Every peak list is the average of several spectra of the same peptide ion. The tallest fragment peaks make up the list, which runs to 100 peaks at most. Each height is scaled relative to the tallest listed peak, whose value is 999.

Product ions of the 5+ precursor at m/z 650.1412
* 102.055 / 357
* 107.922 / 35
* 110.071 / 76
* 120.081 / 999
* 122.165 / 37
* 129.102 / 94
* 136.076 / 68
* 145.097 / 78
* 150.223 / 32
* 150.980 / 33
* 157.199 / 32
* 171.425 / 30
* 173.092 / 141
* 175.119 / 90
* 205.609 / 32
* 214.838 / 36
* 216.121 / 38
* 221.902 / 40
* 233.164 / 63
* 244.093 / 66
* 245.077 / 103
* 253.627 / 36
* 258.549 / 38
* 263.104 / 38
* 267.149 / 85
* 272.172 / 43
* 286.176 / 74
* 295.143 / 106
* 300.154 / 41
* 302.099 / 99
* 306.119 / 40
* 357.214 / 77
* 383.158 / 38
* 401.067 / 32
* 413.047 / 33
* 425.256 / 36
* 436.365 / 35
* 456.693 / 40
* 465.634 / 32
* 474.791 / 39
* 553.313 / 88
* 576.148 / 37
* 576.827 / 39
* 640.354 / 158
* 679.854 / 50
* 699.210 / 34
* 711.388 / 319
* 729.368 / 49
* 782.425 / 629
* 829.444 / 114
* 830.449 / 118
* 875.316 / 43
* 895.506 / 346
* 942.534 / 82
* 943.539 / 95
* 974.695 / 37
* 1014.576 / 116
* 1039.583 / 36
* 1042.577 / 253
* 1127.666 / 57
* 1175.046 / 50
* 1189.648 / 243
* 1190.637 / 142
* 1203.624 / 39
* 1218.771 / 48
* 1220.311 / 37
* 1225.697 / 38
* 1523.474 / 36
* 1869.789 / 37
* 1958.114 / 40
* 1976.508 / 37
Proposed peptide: HDRPIRPQGSTIVEAGDEVFFIAASQHIR
Confidence: 0.70
Also possible: HN[Deamidated]RPIRPQGSTIVEAGDEVFFIAASQHIR 0.20
Explained peaks (top candidate):
102.055,E immonium
110.071,H immonium
120.081,F immonium
175.119,y1
244.093,int(AGD)
245.077,int(DE)
253.627,b4^2
267.149,int(FF-CO)
295.143,int(FF)
300.154,int(VEA)
302.099,int(GDE)
425.256,y3
553.313,y4
640.354,y5
679.854,b12^2
711.388,y6
782.425,y7
829.444,b15^2
895.506,y8
1042.577,y9
1189.648,y10
1190.637,y10 isotope

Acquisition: Sampled organism(s): Escherichia coli. Fragmentation was done with HCD.